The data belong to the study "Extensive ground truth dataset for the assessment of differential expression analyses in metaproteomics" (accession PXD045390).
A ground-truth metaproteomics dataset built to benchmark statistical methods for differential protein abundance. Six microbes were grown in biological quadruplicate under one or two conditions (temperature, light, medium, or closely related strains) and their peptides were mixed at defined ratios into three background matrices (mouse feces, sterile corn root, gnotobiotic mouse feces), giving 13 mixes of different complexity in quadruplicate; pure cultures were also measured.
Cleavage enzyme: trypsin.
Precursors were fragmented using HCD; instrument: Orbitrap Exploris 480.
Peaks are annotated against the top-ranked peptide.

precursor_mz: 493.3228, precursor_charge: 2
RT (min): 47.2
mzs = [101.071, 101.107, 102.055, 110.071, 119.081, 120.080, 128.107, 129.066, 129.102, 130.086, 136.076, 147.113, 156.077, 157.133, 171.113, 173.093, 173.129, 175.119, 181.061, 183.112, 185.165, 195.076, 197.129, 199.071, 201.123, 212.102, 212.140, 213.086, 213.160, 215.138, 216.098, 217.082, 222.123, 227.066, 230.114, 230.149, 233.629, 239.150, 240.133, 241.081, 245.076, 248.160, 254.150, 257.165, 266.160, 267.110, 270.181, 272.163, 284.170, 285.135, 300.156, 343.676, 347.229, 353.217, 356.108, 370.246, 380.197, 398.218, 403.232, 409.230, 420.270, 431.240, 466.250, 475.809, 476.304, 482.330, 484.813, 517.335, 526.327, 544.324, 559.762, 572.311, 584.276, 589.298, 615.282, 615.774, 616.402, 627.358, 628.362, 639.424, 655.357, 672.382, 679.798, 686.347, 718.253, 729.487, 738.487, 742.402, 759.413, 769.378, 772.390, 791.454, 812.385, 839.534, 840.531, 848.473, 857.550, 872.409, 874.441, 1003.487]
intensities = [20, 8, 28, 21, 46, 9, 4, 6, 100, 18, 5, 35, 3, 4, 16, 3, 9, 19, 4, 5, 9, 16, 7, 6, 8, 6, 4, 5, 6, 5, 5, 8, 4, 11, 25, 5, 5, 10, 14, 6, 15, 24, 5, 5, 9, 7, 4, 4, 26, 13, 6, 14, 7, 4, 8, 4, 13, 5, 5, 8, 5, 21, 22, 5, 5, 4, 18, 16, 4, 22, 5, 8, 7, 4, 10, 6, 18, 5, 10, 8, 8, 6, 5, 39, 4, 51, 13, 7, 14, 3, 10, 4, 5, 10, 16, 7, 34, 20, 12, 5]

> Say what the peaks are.
101.071: imm Q
101.107: a1
129.102: y1-H2O
130.086: y1-NH3
147.113: y1
230.149: y2-H2O
239.150: b2-H2O
240.133: b2-NH3
248.160: y2
270.181: int(LVG)
347.229: y3
353.217: b3-NH3
370.246: b3
420.270: b8++
484.813: precursor-NH3++
517.335: y5
616.402: y6
639.424: b6
729.487: y7
738.487: b7
839.534: b8
857.550: y8

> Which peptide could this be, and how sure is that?
KQLVGLVTK - confident, 99%
Looks chimeric with: TQEDEDSQLFHK, charge 3, m/z 492.89; its peaks: b2 230.114, y2 284.170, y3 431.240, y4 544.324, y5 672.382, b6 718.253, y6 759.413, y7 874.441, y8 1003.487